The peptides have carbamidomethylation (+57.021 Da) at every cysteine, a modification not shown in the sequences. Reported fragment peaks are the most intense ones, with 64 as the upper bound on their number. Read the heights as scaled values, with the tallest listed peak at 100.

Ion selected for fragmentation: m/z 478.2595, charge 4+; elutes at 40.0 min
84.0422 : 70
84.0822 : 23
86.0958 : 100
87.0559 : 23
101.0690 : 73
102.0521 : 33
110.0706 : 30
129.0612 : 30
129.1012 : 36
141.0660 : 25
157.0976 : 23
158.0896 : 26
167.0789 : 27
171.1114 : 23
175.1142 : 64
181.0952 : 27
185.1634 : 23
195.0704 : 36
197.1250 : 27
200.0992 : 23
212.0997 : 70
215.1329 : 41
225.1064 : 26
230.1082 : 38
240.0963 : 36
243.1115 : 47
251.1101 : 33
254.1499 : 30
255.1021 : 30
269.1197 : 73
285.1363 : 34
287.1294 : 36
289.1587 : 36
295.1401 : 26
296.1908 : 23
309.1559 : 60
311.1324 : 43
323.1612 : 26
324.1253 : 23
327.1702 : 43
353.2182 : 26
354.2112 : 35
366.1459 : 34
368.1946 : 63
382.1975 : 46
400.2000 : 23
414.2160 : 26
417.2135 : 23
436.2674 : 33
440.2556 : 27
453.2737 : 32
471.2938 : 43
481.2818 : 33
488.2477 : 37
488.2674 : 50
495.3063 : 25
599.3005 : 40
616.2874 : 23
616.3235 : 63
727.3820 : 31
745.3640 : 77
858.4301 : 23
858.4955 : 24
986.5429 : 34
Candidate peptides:
1. VGAGTILNPTQLEQAQNR	90%
Share of listed intensity explained: 48% | Order taken from the database: V1-G2, A3-Q11
Labelled peaks: 86.0958 imm L/I | 745.3640 y6 | 101.0690 imm Q | 84.0422 imm E-H2O | 212.0997 internal AGT-H2O | 175.1142 y1 | 368.1946 b5-H2O | 616.3235 y5 | 309.1559 internal PTQ-H2O | 488.2674 y4 | 327.1702 internal PTQ | 599.3005 y5-NH3 | 230.1082 internal AGT | 129.1012 a2 | 287.1294 internal GAGT | 289.1587 y2 | 102.0521 imm E | 481.2818 b6-H2O | 440.2556 internal PTQL | 158.0896 y1-NH3 | 87.0559 imm N | 157.0976 b2 | 400.2000 y3-NH3 | 417.2135 y3 | 858.4301 y7

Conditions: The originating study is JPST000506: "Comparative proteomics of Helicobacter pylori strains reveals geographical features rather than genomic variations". Conditions of this sample: organism: Helicobacter pylori. Digestion enzyme: trypsin.